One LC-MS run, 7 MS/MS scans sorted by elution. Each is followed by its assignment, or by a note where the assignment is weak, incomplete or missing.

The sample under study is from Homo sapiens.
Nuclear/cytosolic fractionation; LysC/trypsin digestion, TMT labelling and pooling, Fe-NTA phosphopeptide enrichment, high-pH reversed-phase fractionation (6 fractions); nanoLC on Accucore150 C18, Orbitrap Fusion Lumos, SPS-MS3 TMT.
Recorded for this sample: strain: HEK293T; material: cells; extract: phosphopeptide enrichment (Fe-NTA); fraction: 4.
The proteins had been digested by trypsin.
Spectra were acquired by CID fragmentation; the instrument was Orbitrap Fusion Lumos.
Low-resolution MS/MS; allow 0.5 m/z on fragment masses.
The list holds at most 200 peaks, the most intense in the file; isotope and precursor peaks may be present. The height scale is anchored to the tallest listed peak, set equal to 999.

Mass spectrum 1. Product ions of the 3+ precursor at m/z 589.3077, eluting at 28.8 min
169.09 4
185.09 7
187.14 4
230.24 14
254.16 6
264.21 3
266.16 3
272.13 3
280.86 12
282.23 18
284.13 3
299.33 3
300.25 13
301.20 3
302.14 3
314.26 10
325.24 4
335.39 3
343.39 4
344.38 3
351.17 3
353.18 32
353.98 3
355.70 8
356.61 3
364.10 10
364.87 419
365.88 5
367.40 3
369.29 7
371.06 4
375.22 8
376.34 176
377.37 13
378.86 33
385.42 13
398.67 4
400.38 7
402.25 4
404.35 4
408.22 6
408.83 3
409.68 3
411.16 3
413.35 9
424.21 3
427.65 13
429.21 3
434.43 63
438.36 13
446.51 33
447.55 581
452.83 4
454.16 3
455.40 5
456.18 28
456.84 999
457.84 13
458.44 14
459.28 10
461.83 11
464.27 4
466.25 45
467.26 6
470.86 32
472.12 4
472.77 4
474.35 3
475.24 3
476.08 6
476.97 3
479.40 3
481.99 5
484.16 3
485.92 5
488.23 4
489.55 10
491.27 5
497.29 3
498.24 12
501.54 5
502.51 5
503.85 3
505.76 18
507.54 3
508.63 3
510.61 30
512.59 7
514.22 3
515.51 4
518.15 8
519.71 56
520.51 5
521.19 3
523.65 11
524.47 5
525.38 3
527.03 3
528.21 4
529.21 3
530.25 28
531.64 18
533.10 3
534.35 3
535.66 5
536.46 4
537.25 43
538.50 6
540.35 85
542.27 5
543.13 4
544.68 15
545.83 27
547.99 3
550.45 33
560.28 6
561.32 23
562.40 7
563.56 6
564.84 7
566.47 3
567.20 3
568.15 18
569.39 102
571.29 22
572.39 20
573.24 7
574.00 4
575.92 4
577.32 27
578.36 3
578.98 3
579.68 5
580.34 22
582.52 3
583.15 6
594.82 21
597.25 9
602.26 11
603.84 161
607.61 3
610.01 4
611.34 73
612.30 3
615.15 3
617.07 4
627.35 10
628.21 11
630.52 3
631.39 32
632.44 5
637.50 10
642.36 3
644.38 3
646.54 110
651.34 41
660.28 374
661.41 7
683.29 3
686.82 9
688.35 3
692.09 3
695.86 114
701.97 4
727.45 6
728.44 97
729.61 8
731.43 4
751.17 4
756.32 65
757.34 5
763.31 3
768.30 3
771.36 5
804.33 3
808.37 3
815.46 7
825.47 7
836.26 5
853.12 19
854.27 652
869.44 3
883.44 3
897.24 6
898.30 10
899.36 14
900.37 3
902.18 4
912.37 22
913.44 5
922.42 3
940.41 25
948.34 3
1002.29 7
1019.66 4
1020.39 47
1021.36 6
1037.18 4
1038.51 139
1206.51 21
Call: (tmt)-SSGS(ph)PEPSPAIAK(tmt)
How sure: low
Other possibilities: (tmt)-SS(ph)GSPEPSPAIAK(tmt) [very low]; (tmt)-S(ph)SGSPEPSPAIAK(tmt) [very low]
The fragments leave the site open.
Fragment ions (top candidate): 364.87 (y5 2+); 376.34 (y1); 377.37 (y1 M+1); 378.86 (b6-H3PO4 2+); 447.55 (y2); 456.84 (y7 2+); 470.86 (b8-H3PO4 2+); 530.25 (b4-H3PO4); 594.82 (b10-H2O 2+); 603.84 (b10 2+); 631.39 (y4); 632.44 (y4 M+1); 651.34 (b11-H2O 2+); 660.28 (b11 2+); 695.86 (b12 2+); 728.44 (y5); 729.61 (y5 M+1); 756.32 (b6-H3PO4); 757.34 (b6-H3PO4 M+1); 854.27 (b6); 940.41 (b8-H3PO4); 1020.39 (b8-H2O); 1021.36 (b8-H2O M+1); 1038.51 (b8); 1206.51 (b10)

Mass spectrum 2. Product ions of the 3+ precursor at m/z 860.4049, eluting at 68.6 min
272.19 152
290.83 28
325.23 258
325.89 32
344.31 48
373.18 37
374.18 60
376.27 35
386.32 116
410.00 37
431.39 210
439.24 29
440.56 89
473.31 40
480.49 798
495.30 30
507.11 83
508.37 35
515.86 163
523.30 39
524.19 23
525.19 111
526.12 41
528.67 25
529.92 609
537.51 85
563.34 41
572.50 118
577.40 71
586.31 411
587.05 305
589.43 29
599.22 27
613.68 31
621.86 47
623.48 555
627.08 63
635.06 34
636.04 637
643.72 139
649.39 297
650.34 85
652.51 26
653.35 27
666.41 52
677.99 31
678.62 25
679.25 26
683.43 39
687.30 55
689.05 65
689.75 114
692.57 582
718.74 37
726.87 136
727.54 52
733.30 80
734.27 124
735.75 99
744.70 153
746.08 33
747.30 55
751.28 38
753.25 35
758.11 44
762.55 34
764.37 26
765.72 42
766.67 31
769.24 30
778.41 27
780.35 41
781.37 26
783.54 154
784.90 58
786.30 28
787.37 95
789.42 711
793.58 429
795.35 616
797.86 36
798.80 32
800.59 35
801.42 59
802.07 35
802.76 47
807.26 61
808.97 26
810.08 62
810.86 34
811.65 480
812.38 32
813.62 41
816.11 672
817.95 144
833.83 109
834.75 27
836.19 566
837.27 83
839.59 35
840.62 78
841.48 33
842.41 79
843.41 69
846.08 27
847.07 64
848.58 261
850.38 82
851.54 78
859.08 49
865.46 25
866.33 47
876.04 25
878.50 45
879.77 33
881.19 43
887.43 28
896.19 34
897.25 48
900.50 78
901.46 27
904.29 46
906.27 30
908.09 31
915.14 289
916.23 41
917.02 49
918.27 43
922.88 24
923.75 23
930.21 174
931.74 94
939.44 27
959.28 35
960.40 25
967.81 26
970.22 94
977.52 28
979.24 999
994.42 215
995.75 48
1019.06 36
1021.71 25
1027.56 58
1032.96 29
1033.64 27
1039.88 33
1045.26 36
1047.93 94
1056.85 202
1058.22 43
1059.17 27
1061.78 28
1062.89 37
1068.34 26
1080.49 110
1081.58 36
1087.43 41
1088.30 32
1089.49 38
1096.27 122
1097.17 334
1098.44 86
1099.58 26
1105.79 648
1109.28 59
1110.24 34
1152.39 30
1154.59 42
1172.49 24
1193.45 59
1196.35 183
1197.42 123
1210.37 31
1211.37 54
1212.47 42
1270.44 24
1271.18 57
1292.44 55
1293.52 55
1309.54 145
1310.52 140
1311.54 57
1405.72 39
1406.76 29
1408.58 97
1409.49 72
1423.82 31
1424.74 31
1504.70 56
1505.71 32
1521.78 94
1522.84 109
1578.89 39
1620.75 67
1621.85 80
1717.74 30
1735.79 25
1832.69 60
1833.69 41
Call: (tmt)-RPPS(ph)PDVIVLSDNEQPSS(ph)PR
How sure: high
Fragment ions: 272.19 (y2); 325.23 (b4-H3PO4 2+); 386.32 (b1); 431.39 (b6-H3PO4 2+); 439.24 (y3); 480.49 (b6 2+); 525.19 (y5-H3PO4); 529.92 (b7 2+); 537.51 (b8-H3PO4 2+); 586.31 (b8 2+); 587.05 (b9-H3PO4 2+); 623.48 (y5); 636.04 (b9 2+); 643.72 (b10-H3PO4 2+); 649.39 (b4-H3PO4); 650.34 (b4-H3PO4 M+1); 653.35 (y6-H3PO4); 692.57 (b10 2+); 726.87 (b11-H2O 2+); 734.27 (y6-NH3); 735.75 (b11 2+); 744.70 (b12-H3PO4 2+); 747.30 (b4); 751.28 (y6); 793.58 (b12 2+); 801.42 (b13-H3PO4 2+); 850.38 (b13 2+); 915.14 (b14 2+); 930.21 (b15-H3PO4 2+); 970.22 (b15-H2O 2+); 979.24 (b15 2+); 994.42 (y8); 1097.17 (y19 2+); 1098.44 (y10-H3PO4); 1099.58 (y10-H3PO4 M+1); 1105.79 (b18-H3PO4 2+); 1196.35 (y10); 1197.42 (y10 M+1); 1309.54 (y11); 1310.52 (y11 M+1); 1408.58 (y12); 1409.49 (y12 M+1); 1521.78 (y13); 1522.84 (y14-H3PO4); 1620.75 (y14); 1621.85 (y14 M+1); 1735.79 (y15)

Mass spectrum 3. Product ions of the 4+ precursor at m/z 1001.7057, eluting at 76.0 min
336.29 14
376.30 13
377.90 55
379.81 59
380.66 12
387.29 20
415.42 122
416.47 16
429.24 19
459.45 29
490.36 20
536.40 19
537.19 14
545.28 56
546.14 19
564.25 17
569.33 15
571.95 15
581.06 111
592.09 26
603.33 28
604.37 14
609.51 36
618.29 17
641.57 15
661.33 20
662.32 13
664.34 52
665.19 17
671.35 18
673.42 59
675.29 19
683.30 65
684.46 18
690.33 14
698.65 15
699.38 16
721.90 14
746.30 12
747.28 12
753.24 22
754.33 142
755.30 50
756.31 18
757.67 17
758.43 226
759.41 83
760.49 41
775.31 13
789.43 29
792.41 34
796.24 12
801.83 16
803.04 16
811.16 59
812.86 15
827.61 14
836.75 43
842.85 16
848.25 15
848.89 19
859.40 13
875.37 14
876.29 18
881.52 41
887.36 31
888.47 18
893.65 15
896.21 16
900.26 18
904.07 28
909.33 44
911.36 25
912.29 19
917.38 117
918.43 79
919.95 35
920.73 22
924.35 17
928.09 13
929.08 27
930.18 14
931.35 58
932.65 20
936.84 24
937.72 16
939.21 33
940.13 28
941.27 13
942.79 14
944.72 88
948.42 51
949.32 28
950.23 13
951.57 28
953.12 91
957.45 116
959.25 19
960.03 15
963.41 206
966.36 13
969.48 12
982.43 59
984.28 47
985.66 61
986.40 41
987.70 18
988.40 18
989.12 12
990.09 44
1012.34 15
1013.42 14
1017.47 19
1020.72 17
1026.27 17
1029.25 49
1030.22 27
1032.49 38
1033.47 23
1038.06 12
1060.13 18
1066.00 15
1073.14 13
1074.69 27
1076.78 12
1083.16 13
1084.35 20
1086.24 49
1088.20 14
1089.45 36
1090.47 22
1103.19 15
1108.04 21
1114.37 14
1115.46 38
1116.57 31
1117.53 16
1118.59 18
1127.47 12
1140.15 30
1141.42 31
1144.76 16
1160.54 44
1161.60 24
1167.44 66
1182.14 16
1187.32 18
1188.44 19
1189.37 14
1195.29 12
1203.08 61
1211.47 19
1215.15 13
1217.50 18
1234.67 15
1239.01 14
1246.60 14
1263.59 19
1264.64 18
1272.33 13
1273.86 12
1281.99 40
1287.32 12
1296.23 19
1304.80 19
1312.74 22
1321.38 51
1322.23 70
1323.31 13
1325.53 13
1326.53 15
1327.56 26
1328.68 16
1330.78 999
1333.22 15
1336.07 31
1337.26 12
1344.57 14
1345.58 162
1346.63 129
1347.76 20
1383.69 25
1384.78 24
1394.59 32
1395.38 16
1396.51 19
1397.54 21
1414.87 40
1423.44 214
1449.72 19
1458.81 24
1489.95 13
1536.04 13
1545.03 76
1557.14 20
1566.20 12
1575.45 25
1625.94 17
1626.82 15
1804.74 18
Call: (tmt)-GQPGNAYDGAGQPSAAYLSMSQGAVANANST(ph)PPPYER
How sure: moderate
Other possibilities: (tmt)-GQPGNAYDGAGQPSAAYLSMSQGAVANANS(ph)TPPPYER [very low]
The fragments leave the site open.
Fragment ions (top candidate): 581.06 (b10 2+); 683.30 (b5); 684.46 (b5 M+1); 754.33 (b6); 755.30 (b6 M+1); 758.43 (y6); 759.41 (y6 M+1); 917.38 (b7); 918.43 (b7 M+1); 1032.49 (b8); 1033.47 (b8 M+1); 1089.45 (b9); 1090.47 (b9 M+1); 1160.54 (b10); 1161.60 (b10 M+1); 1327.56 (b12-H2O); 1328.68 (b12-H2O M+1); 1345.58 (b12); 1346.63 (b12 M+1); 1397.54 (y13-H3PO4); 1423.44 (b28-H2O 2+)

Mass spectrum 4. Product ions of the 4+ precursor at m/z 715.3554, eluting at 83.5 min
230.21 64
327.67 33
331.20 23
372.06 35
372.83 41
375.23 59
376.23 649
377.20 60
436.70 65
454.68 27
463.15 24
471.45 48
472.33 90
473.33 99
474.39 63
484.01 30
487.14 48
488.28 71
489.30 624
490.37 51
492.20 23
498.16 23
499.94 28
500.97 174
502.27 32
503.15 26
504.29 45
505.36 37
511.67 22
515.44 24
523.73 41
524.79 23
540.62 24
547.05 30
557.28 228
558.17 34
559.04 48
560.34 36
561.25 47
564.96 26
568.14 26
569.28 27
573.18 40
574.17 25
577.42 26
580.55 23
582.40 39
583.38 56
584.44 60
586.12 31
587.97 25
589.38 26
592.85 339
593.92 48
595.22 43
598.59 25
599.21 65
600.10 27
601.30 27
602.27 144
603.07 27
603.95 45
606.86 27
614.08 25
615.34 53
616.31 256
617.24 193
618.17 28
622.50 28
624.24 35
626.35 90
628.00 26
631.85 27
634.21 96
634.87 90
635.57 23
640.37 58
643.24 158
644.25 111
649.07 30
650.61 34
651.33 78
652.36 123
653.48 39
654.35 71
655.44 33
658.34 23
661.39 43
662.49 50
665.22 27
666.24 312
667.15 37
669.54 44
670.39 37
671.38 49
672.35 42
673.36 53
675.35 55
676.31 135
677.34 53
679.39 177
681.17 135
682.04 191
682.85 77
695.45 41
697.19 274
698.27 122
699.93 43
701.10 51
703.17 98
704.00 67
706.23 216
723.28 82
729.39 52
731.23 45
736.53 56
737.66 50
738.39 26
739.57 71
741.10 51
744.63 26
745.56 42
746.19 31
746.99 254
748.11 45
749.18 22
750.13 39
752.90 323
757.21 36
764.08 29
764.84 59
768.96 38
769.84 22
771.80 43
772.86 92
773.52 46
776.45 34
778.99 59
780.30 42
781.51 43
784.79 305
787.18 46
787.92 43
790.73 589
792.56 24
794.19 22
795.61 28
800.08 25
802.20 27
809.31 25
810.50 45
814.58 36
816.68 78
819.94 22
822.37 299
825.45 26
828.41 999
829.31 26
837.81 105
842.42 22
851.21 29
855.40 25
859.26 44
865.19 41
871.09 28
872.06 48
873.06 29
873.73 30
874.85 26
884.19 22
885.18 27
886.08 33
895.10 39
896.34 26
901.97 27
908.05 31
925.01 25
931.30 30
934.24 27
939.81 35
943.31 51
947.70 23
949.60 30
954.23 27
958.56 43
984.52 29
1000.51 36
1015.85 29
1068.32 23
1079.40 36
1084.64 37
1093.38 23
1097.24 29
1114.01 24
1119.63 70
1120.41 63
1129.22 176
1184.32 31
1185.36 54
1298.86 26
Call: (tmt)-AAAASAAEAGIATTGT(ph)EDSDDALLK(tmt)
How sure: very low
Other possibilities: (tmt)-AAAASAAEAGIATTGTEDS(ph)DDALLK(tmt) [very low]; (tmt)-AAAASAAEAGIATT(ph)GTEDSDDALLK(tmt) [very low]; (tmt)-AAAASAAEAGIAT(ph)TGTEDSDDALLK(tmt) [very low]
The fragments leave the site open.
Fragment ions (top candidate): 376.23 (y1); 377.20 (y1 M+1); 472.33 (y2-NH3 or b9 2+); 489.30 (y2); 490.37 (y2 M+1); 500.97 (b10 2+); 557.28 (b11 2+); 592.85 (b12 2+); 601.30 (b5); 602.27 (y3); 634.21 (b13-H2O 2+); 643.24 (b13 2+); 828.41 (b17-H3PO4 2+); 837.81 (y13 2+); 1000.51 (b10); 1129.22 (b22 2+)

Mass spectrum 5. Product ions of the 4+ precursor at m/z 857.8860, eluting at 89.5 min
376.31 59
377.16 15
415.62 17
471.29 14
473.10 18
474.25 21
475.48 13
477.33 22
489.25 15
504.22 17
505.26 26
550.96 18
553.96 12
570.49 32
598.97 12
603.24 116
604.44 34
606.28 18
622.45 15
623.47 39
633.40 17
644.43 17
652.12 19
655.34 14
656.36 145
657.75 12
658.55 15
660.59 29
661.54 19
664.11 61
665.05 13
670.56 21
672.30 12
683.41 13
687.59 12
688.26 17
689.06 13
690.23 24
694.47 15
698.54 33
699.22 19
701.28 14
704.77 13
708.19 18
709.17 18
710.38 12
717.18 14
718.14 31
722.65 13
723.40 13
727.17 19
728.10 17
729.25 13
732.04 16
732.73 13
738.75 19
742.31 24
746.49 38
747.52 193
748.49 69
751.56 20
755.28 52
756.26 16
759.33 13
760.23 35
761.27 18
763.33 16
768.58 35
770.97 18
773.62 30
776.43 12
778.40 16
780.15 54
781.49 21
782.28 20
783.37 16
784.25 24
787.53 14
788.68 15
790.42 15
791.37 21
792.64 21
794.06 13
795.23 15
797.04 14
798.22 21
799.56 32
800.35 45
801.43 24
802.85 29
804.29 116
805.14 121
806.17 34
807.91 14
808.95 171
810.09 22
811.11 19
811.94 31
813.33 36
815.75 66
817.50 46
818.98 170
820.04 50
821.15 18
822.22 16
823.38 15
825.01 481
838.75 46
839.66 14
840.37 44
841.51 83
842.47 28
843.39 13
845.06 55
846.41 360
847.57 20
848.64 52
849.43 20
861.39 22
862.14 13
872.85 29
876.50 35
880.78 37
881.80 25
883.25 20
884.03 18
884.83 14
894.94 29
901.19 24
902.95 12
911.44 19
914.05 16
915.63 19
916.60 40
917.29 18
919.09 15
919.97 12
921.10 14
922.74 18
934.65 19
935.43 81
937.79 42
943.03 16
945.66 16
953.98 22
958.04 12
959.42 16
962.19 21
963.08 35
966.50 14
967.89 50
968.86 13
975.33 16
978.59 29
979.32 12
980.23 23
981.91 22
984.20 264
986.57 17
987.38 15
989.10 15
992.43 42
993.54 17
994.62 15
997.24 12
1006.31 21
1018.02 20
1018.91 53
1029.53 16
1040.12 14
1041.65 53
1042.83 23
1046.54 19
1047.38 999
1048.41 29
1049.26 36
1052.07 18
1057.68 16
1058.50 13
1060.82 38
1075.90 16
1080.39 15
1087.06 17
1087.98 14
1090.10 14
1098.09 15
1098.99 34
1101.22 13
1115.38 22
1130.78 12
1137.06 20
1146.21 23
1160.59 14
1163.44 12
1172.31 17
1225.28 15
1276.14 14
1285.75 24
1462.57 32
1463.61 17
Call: (tmt)-MLESGLPEM(ox)NDPYVLS(ph)PEDDDDHQK(tmt)
How sure: high
Other possibilities: (tmt)-M(ox)LESGLPEMNDPYVLS(ph)PEDDDDHQK(tmt) [very low]
The fragments leave the site open.
Fragment ions (top candidate): 376.31 (y1); 377.16 (y1 M+1); 474.25 (b2); 603.24 (b3); 656.36 (y14 3+); 747.52 (b5); 748.49 (b5 M+1); 804.29 (y11 2+); 805.14 (y12-H3PO4 2+); 818.98 (y18-H2O 3+); 825.01 (y18 3+); 935.43 (y13 2+); 984.20 (y14 2+); 1041.65 (y15 2+); 1462.57 (b11); 1463.61 (b11 M+1)

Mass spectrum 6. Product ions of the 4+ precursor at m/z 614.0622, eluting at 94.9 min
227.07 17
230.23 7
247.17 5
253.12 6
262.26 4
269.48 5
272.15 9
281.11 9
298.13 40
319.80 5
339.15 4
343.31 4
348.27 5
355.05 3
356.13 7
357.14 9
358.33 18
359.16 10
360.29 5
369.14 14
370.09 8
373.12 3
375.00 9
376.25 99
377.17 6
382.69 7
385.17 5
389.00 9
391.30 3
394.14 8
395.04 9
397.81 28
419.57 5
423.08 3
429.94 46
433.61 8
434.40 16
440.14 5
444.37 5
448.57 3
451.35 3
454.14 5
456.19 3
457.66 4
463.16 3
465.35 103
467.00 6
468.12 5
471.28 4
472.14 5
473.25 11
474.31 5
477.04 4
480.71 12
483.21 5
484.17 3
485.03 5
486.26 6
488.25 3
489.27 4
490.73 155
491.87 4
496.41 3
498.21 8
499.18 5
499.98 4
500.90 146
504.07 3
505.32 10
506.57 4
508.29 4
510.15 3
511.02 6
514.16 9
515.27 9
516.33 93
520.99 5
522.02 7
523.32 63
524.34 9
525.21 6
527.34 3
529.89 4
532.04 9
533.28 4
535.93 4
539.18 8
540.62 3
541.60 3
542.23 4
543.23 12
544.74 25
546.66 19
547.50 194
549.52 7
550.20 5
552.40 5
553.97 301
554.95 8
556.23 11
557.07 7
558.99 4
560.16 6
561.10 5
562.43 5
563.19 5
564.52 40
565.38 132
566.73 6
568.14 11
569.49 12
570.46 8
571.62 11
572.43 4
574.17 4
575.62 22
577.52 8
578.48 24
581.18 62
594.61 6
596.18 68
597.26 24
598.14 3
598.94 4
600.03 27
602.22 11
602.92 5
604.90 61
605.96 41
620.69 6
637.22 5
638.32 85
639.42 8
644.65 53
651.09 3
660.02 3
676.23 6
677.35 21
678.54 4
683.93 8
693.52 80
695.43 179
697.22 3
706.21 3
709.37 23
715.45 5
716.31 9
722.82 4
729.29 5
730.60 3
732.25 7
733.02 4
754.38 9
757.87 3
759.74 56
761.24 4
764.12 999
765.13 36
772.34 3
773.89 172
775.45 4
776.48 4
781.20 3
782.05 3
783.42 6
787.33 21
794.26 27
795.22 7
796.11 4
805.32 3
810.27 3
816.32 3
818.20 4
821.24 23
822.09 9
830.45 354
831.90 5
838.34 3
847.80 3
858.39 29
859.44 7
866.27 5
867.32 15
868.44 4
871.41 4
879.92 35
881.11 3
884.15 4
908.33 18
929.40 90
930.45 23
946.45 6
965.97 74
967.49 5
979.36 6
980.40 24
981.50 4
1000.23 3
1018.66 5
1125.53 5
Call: (tmt)-ESHT(ph)PVSIQEEIVGDFK(tmt)
How sure: low
Other possibilities: (tmt)-ESHTPVS(ph)IQEEIVGDFK(tmt) [very low]; (tmt)-ES(ph)HTPVSIQEEIVGDFK(tmt) [very low]
The fragments leave the site open.
Fragment ions (top candidate): 376.25 (y1); 377.17 (y1 M+1); 397.81 (y5 2+); 523.32 (y2); 524.34 (y2 M+1); 565.38 (b3-H2O); 638.32 (y3); 639.42 (y3 M+1); 677.35 (y4-H2O); 678.54 (y4-H2O M+1); 695.43 (y4); 709.37 (b10 2+); 764.12 (b4); 765.13 (b4 M+1); 773.89 (b11 2+); 830.45 (b12 2+); 879.92 (b13 2+); 965.97 (b15 2+)

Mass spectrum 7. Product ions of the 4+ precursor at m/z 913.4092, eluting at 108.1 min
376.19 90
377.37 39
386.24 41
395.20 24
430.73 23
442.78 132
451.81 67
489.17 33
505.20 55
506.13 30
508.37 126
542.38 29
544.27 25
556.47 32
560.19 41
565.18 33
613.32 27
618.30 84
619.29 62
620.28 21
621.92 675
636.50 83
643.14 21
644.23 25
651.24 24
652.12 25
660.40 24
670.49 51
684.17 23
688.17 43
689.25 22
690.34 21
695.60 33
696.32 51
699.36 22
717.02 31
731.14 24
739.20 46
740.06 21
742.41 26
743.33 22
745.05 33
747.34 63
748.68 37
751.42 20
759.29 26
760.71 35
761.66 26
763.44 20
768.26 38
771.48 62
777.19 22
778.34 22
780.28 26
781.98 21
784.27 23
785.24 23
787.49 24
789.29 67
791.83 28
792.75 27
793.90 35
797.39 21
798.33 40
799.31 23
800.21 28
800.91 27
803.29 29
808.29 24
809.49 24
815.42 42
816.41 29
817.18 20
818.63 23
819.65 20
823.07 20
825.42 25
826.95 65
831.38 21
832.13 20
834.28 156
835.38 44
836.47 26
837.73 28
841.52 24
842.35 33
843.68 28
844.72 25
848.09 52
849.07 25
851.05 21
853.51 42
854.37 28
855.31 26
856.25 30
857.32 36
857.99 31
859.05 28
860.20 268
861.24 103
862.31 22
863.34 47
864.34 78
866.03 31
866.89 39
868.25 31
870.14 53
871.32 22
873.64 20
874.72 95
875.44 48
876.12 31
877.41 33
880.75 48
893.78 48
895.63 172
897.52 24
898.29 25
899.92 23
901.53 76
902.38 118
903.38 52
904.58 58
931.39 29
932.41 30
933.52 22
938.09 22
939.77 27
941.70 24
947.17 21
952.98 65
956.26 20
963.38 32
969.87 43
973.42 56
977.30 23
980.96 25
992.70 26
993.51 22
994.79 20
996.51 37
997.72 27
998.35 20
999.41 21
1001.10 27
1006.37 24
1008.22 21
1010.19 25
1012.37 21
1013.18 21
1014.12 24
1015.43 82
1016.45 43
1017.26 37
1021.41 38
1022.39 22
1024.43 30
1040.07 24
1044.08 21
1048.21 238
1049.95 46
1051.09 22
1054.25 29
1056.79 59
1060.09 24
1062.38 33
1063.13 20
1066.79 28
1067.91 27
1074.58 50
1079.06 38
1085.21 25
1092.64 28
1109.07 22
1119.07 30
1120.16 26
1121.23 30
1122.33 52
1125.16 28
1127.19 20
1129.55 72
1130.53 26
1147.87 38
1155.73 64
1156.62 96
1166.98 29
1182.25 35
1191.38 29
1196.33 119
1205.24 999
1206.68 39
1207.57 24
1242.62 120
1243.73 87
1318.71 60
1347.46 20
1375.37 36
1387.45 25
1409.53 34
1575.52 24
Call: (tmt)-DSQQTLINIPS(ph)LNDS(ph)DSEIEDISEIESNR
How sure: low
Other possibilities: (tmt)-DSQQTLINIPS(ph)LNDSDS(ph)EIEDISEIESNR [very low]; (tmt)-DSQQTLINIPSLNDS(ph)DS(ph)EIEDISEIESNR [very low]
The fragments leave the site open.
Fragment ions (top candidate): 376.19 (y3); 505.20 (y4); 508.37 (b7 2+); 560.19 (b3); 618.30 (y5); 621.92 (b9 2+); 747.34 (y6); 789.29 (b5); 834.28 (y7); 835.38 (y7 M+1); 902.38 (b6); 903.38 (b6 M+1); 1015.43 (b7); 1129.55 (b8); 1130.53 (b8 M+1); 1156.62 (y19 2+); 1196.33 (y20-NH3 2+ or y20-H2O 2+); 1205.24 (y20 2+); 1242.62 (b9); 1243.73 (b9 M+1)